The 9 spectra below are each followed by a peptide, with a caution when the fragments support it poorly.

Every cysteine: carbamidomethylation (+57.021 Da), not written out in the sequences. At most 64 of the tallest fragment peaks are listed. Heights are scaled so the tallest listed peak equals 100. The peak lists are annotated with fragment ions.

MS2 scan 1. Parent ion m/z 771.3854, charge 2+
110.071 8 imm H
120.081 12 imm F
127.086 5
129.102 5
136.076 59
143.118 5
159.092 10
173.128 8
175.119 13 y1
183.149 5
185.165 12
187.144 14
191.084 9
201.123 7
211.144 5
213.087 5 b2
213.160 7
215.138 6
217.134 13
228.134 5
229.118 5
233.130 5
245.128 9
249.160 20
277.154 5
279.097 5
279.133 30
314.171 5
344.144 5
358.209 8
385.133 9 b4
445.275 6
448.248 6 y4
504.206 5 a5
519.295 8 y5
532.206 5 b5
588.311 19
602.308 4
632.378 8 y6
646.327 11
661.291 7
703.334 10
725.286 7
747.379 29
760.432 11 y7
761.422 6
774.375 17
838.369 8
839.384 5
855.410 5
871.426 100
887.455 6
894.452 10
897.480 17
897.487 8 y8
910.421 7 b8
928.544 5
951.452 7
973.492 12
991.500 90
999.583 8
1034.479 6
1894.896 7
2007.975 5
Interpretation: [Gln->pyro-Glu]-QTDGFLHQLASSVR
Assignment confidence: very likely
Calculated monoisotopic mass: 1540.7634 Da
Precursor error: -4.6 ppm
Matched intensity: 13%
Protein: SNF2 protein (SMACR_05323, A0A8S8ZZ32)
Residues: 468-481
Neutral mass: 1540.756 Da

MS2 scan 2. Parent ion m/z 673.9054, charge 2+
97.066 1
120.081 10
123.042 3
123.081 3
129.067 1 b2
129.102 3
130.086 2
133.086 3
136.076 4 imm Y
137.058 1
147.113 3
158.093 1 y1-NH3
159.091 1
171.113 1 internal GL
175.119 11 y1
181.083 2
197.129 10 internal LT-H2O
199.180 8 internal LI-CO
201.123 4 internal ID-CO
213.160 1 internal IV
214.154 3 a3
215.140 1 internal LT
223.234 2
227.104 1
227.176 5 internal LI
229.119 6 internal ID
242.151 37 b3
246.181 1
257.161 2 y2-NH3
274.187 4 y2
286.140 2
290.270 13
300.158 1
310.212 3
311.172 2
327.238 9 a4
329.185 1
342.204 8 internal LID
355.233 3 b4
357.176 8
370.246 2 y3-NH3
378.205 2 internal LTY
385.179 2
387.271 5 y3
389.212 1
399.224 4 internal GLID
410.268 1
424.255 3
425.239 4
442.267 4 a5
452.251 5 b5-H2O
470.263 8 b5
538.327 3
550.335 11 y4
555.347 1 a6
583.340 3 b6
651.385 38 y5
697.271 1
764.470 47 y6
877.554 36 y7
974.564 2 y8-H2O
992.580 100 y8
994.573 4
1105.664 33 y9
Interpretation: AGLIDLLTYIVR
Assignment confidence: near certain
Calculated monoisotopic mass: 1345.7969 Da
Precursor error: -0.5 ppm
Matched intensity: 83%
Protein: MEK1 (mek1, A0A8S8ZES9)
Residues: 433-444
Neutral mass: 1345.796 Da

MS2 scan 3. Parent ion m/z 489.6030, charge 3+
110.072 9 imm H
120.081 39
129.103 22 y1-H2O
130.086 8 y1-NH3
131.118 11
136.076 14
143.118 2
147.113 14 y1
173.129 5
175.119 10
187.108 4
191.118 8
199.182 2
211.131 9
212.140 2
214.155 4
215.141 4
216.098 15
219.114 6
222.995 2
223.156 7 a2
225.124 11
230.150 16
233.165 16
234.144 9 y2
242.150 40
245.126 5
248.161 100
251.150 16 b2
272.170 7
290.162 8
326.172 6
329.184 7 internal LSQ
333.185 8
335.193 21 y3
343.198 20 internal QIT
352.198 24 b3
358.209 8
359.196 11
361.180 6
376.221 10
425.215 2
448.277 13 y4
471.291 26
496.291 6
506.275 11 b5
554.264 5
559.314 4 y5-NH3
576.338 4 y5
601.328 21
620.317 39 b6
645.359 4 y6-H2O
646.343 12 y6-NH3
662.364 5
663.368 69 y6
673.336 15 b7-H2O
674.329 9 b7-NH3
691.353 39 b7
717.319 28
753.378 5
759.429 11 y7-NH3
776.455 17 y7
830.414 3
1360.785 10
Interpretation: HLTPGNALSQITSK
Assignment confidence: near certain
Calculated monoisotopic mass: 1465.7889 Da
Precursor error: -1.2 ppm
Matched intensity: 45%
Protein: 3-ketoacyl-CoA thiolase (SMACR_07268, A0A8S8ZS70)
Residues: 12-25
Neutral mass: 1465.787 Da

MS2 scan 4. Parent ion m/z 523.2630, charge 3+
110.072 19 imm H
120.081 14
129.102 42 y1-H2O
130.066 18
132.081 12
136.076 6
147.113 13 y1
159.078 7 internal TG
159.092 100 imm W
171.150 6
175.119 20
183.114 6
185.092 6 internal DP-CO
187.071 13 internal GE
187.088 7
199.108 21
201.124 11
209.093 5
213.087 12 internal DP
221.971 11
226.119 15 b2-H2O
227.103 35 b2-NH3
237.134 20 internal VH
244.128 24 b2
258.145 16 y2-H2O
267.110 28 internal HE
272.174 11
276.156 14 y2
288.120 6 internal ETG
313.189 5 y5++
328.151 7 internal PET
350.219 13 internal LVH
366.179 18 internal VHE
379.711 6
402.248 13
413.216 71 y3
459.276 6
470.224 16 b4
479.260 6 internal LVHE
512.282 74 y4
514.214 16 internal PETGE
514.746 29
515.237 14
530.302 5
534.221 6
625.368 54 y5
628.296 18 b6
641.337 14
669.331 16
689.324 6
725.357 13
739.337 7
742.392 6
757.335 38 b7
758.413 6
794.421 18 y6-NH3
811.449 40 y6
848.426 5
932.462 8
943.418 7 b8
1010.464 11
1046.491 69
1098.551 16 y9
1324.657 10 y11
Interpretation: KDPETGEWLVHEK
Assignment confidence: near certain
Calculated monoisotopic mass: 1566.7678 Da
Precursor error: -0.4 ppm
Matched intensity: 67%
Protein: Tricalbin (SMACR_02980, A0A8S8ZX74)
Residues: 805-817
Neutral mass: 1566.767 Da

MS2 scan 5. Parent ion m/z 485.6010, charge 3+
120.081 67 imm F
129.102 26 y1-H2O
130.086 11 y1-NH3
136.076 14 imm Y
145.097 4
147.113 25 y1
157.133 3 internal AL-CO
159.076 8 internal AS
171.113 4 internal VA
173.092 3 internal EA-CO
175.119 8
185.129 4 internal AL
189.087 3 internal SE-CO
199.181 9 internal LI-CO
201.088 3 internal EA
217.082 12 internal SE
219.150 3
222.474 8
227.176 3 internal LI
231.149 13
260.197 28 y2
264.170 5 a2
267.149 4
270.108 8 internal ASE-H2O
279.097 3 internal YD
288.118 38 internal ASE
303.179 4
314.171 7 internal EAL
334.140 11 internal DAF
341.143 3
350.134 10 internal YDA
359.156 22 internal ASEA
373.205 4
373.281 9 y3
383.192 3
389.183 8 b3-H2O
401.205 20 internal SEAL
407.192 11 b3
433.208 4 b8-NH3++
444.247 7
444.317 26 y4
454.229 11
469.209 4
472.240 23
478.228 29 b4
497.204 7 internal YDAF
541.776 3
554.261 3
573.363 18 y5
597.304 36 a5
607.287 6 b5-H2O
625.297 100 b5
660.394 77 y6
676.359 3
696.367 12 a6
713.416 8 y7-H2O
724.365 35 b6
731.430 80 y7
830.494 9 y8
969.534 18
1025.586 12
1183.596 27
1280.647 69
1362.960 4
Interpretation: KYDAFVASEALIK
Assignment confidence: near certain
Calculated monoisotopic mass: 1453.7817 Da
Precursor error: -0.4 ppm
Matched intensity: 77%
Protein: Ribosomal protein (SMACR_06705, A0A8S8ZX73)
Residues: 106-118
Neutral mass: 1453.781 Da

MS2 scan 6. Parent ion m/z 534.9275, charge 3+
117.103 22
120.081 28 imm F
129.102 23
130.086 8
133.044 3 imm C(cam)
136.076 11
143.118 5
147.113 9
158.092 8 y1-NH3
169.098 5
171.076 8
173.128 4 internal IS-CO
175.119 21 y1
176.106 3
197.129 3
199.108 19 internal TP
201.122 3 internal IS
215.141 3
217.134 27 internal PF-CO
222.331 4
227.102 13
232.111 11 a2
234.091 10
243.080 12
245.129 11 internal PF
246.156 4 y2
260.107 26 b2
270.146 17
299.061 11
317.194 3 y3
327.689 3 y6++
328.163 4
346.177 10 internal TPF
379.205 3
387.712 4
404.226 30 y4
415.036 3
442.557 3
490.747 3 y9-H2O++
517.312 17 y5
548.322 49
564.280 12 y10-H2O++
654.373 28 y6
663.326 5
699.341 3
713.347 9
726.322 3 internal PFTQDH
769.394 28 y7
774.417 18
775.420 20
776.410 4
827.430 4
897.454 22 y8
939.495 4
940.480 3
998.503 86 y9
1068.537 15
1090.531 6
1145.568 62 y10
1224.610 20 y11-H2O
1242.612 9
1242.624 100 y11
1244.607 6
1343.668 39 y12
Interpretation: VCTPFTQDHISAAR
Assignment confidence: near certain
Calculated monoisotopic mass: 1601.7620 Da
Precursor error: -0.8 ppm
Matched intensity: 65%
Protein: Rhomboid family protein (SMACR_04200, A0A8S8ZMN2)
Residues: 259-272
Neutral mass: 1601.761 Da

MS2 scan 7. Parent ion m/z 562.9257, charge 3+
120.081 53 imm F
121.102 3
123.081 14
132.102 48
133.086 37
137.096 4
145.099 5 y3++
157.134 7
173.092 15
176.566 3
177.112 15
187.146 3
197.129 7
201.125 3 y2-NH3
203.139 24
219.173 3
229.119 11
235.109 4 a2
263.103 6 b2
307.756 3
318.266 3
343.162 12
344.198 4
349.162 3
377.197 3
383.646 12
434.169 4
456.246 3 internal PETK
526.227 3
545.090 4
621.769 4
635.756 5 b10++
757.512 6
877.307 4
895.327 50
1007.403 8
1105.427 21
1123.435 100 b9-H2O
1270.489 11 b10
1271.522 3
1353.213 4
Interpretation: FDPETKM[Oxidation]EM[Oxidation]EKAAK
Assignment confidence: toss-up
Neutral mass: 1685.755 Da

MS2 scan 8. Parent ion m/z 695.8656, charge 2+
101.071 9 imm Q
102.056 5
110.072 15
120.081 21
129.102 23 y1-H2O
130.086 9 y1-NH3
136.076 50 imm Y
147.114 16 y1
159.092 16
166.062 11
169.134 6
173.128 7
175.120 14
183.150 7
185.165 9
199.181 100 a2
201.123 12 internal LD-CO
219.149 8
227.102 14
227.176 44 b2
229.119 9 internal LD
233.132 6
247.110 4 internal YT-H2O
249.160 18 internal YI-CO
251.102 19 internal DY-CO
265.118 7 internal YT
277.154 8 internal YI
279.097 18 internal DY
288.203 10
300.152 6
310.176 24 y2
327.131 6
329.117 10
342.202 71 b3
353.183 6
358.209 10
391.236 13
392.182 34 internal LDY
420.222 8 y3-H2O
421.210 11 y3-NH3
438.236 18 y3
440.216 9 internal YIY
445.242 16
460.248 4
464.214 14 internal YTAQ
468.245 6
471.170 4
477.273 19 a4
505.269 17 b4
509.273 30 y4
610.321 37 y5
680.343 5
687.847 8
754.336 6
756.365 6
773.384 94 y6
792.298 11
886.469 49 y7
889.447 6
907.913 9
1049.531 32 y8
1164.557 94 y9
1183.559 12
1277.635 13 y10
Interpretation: LLDYIYTAQYK
Assignment confidence: near certain
Calculated monoisotopic mass: 1389.7180 Da
Precursor error: -1.0 ppm
Matched intensity: 76%
Protein: Probable alpha/beta-glucosidase agdC (SMACR_08332, A0A8S8ZNX0)
Residues: 710-720
Neutral mass: 1389.717 Da

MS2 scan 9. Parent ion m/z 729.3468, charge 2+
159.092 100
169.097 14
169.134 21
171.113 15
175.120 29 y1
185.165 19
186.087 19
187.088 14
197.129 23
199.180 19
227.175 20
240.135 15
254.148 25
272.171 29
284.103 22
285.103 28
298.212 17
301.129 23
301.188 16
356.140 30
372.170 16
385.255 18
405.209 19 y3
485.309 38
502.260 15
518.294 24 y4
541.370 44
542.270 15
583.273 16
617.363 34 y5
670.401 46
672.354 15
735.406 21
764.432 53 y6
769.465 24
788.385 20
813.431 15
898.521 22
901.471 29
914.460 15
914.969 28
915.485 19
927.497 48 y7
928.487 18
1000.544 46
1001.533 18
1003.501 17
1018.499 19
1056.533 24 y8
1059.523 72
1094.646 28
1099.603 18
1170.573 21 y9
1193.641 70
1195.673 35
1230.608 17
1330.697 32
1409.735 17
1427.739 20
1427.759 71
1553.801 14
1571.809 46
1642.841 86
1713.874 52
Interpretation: ASENEYFVITER
Assignment confidence: very likely
Calculated monoisotopic mass: 1456.6834 Da
Precursor error: -3.0 ppm
Matched intensity: 14%
Protein: leucine--tRNA ligase (SMACR_08166, A0A8S8ZKG9)
Residues: 360-371
Neutral mass: 1456.679 Da

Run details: Organism of origin: Sordaria macrospora. The study asks which proteins interact with the putative nucleoporin POM33 in Sordaria macrospora, and whether it anchors the STRIPAK complex. TagRFP-T pulldowns from a POM33-TagRFP-T complemented deletion strain were compared with a free TagRFP-T control strain, with three biological replicates in two independent experiments, followed by label-free quantification. The protease used was trypsin. Spectra were acquired on Q Exactive HF. Processing: isotope clusters collapsed and converted to charge 1; other peaks left as measured.